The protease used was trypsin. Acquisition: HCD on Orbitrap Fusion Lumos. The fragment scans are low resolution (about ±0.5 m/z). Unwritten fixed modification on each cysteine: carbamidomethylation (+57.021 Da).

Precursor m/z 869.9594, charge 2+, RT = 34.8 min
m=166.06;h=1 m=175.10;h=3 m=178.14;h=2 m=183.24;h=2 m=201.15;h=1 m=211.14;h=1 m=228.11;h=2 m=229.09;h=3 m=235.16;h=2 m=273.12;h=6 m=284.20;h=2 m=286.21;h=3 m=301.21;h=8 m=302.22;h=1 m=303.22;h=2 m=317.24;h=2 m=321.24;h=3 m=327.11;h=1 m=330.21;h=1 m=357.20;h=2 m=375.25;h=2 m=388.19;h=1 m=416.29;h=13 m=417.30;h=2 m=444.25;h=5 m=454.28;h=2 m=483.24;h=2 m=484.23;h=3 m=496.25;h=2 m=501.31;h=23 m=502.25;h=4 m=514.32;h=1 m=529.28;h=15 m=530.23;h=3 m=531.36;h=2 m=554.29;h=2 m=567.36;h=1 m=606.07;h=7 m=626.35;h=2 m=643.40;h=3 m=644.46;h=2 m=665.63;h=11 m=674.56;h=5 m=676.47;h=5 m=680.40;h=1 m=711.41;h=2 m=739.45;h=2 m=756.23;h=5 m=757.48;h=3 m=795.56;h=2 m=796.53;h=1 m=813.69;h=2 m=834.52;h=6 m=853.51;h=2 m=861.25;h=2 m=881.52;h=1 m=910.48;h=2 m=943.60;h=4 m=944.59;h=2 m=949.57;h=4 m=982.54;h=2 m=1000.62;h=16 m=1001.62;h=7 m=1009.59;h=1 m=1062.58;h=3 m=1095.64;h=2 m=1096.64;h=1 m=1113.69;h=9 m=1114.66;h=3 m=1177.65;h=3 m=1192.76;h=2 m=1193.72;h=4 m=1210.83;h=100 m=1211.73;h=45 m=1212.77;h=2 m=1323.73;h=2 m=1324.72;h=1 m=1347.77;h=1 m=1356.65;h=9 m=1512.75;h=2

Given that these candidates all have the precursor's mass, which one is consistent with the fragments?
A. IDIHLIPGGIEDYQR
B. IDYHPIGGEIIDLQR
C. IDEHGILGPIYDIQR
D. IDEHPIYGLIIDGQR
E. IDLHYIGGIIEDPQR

B

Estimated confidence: 0.99
Matched peaks: 175.10 is y1+, 229.09 is b2+, 286.21 is y2-NH3+, 303.22 is y2+, 375.25 is b3-NH3+, 416.29 is y3+, 417.30 is y3+ iso1, 501.31 is a4+, 529.28 is b4+, 530.23 is b4+ iso1, 531.36 is y4+, 606.07 is y11++, 626.35 is b5+, 665.63 is y12-H2O++, 674.56 is y12++, 757.48 is y6+, 813.69 is y14++, 853.51 is b8+, 943.60 is y8+, 944.59 is y8+ iso1, 1000.62 is y9+, 1001.62 is y9+ iso1, 1113.69 is y10+, 1114.66 is y10+ iso1, 1192.76 is y11-H2O+, 1193.72 is y11-NH3+, 1210.83 is y11+, 1211.73 is y11+ iso1, 1323.73 is b12+, 1324.72 is b12+ iso1